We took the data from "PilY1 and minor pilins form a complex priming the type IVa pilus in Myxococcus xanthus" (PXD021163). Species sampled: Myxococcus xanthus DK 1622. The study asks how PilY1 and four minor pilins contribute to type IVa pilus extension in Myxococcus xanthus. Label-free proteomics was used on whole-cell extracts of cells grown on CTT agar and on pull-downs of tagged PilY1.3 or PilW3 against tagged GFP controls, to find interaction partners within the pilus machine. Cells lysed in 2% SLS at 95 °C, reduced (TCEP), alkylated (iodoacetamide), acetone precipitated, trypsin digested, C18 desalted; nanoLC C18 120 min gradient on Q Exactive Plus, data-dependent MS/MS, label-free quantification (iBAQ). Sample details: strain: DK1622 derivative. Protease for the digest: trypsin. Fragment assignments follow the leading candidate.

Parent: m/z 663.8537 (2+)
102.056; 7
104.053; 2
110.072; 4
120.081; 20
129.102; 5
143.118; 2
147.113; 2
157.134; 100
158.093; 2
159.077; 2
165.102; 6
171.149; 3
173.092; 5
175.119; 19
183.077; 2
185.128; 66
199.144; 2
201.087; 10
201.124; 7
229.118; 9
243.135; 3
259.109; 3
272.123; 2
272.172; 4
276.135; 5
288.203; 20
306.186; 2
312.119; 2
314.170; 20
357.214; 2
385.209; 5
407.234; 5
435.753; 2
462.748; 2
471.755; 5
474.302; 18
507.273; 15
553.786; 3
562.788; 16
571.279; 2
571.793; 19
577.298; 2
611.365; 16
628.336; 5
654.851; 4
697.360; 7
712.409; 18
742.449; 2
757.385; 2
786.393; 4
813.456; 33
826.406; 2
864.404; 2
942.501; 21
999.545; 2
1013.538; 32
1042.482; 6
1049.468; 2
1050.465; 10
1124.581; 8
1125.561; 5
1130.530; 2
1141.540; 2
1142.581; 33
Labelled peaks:
y1 +R	175.119
y2 +L	288.203
y4 +SV	474.302
y5 +H	611.365
y6 +T	712.409
y7 +T	813.456
y7^2	407.234
y8 +E	942.501
y8^2	471.755
y9 +A	1013.538
y9^2	507.273
y10 +E	1142.581
y10^2	571.793
y11^2 +I	628.336
b2 +AI	185.128
b3 +E	314.170
b4 +A	385.209
y1-NH3	158.093
y8-H2O^2	462.748
y10-H2O	1124.581
y10-NH3	1125.561
y10-H2O^2	562.788
a2	157.134
a4	357.214
prec-H2O^2	654.851
internal EA-CO	173.092
internal EA-H2O	183.077
internal EA	201.087
internal IE	243.135
immonium E	102.056
immonium H	110.072
What it could be:
  AIEAETTHSVLR - near certain
Chemical formula: C56H95N17O20
Precursor mass error: -0.8 ppm
Backbone bonds with an ion: 10 of 11
Source protein: N-succinylarginine dihydrolase (astB, Q1DDF6)
Residues: 137-148
Species: Myxococcus xanthus
Stretches of unproven order: S9-V10